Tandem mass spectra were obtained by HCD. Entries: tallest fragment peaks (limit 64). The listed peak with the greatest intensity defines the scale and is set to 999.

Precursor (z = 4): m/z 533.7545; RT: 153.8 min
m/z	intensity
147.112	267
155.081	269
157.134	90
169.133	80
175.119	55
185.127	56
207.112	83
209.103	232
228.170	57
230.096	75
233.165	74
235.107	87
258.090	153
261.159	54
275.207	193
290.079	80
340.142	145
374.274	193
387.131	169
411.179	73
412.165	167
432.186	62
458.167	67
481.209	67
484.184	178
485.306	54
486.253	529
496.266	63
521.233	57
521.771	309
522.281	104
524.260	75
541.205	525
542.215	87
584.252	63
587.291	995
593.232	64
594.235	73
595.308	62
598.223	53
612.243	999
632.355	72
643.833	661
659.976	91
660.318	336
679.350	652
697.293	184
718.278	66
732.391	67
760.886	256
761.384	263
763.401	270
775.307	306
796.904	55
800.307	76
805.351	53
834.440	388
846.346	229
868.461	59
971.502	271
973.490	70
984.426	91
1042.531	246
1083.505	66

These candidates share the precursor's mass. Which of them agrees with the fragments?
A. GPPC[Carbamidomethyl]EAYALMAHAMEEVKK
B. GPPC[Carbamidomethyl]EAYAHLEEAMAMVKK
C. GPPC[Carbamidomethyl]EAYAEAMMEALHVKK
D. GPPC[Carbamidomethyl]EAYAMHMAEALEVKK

GPPC[Carbamidomethyl]EAYALMAHAMEEVKK, listed as A. Matches (b and y ions) = 21 for A, 13 for B, 13 for C and 13 for D.

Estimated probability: 0.98
Peak identities:
* 612.243 = b6
* 587.291 = y10^2
* 643.833 = y11^2
* 679.350 = y12^2
* 486.253 = y8^2
* 541.205 = b5
* 834.440 = y7
* 521.771 = y9^2
* 775.307 = b7
* 971.502 = y8
* 763.401 = y6
* 155.081 = b2
* 147.112 = y1
* 761.384 = y13^2 iso1
* 760.886 = y13^2
* 1042.531 = y9
* 209.103 = internal AH
* 846.346 = b8
* 374.274 = y3
* 275.207 = y2
* 484.184 = internal PPC[Carbamidomethyl]E
* 387.131 = internal PC[Carbamidomethyl]E
* 412.165 = b4
* 258.090 = internal PC[Carbamidomethyl]
* 340.142 = internal MAH
* 659.976 = y17^3
* 157.134 = internal AL-28
* 235.107 = internal AY
* 207.112 = internal AY-28
* 290.079 = internal C[Carbamidomethyl]E
* 230.096 = internal PC[Carbamidomethyl]-28
* 594.235 = b6-18
* 411.179 = internal MAHA
* 632.355 = y5
* 458.167 = internal PC[Carbamidomethyl]EA
* 584.252 = a6
* 228.170 = internal VK
* 185.127 = internal AL
* 485.306 = y4-18